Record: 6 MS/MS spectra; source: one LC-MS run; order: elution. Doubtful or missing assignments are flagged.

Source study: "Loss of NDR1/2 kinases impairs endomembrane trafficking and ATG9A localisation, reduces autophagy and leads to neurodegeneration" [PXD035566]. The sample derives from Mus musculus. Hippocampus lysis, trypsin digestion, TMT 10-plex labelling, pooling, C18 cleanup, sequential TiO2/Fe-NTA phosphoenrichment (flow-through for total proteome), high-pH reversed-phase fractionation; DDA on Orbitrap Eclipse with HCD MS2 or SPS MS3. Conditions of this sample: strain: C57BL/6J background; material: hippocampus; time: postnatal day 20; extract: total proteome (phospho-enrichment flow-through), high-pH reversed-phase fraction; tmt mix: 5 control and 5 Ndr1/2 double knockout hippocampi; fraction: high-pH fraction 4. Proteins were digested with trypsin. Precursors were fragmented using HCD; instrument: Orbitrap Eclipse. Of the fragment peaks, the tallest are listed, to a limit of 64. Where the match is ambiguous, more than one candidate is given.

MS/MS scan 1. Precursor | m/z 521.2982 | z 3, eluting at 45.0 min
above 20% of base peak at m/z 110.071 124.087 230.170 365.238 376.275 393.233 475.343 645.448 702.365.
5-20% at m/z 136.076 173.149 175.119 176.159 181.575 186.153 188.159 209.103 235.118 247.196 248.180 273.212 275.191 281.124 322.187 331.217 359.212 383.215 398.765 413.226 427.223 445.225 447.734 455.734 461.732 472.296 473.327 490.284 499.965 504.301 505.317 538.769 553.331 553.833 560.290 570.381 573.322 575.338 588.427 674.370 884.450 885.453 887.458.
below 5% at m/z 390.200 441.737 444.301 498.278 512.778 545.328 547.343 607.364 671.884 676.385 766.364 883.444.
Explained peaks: nothing assigned
Leading candidate: none found

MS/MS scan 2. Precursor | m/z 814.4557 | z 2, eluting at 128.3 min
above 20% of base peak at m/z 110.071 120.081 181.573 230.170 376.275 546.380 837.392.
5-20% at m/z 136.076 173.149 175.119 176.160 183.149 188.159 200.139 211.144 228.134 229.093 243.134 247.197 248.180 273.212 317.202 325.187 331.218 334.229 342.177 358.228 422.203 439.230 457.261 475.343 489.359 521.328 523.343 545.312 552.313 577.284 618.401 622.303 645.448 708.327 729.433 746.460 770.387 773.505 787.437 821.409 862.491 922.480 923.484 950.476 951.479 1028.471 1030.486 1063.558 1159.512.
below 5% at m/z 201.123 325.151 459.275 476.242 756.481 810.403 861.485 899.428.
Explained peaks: nothing assigned
Leading candidate: unassigned

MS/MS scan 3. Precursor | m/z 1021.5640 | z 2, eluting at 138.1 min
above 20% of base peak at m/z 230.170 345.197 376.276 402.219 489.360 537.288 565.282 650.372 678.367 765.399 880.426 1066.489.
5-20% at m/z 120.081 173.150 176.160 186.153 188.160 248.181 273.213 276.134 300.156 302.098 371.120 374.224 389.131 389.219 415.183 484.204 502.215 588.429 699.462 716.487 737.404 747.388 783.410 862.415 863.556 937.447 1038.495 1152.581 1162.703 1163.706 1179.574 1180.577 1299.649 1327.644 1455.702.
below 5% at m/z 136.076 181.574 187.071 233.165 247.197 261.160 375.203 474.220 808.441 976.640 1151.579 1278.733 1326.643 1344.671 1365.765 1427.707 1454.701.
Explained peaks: nothing assigned
Leading candidate: no reliable match

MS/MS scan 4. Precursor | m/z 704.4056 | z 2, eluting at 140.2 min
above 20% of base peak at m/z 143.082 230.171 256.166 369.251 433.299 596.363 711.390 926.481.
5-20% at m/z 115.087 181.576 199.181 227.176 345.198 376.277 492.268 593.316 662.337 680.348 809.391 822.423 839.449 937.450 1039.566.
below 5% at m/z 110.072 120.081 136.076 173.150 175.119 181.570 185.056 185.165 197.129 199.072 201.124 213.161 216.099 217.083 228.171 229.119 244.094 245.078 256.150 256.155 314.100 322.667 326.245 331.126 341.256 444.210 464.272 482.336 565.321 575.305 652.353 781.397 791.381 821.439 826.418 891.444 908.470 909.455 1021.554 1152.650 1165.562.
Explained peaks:
y1 376.277
y3 652.353
y4 781.397
y5 909.455
y5-H2O 891.444
b2-NH3 482.336
whole tag 230.171
Leading candidate: [+229.1629]-LRQEM[+15.9949]EK[+229.1629]
P(correct): 40%

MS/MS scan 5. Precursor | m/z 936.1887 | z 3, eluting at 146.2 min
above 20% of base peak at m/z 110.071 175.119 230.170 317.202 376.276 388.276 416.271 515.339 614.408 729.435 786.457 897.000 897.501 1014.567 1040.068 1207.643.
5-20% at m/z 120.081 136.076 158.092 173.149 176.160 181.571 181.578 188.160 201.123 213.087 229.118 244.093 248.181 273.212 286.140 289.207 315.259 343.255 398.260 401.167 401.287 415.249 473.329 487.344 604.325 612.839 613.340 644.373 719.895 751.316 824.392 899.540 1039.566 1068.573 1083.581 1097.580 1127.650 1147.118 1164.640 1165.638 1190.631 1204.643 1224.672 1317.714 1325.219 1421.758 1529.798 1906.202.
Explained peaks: nothing assigned
Leading candidate: no peptide assigned

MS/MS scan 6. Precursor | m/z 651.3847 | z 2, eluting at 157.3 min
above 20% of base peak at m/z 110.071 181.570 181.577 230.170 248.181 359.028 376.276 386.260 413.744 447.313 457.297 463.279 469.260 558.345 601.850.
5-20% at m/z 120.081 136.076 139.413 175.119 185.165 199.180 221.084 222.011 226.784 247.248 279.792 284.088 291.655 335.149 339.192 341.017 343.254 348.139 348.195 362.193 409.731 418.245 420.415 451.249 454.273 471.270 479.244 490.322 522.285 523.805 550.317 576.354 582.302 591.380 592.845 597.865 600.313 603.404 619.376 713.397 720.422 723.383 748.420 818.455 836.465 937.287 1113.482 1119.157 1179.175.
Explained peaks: nothing assigned
Leading candidate: none found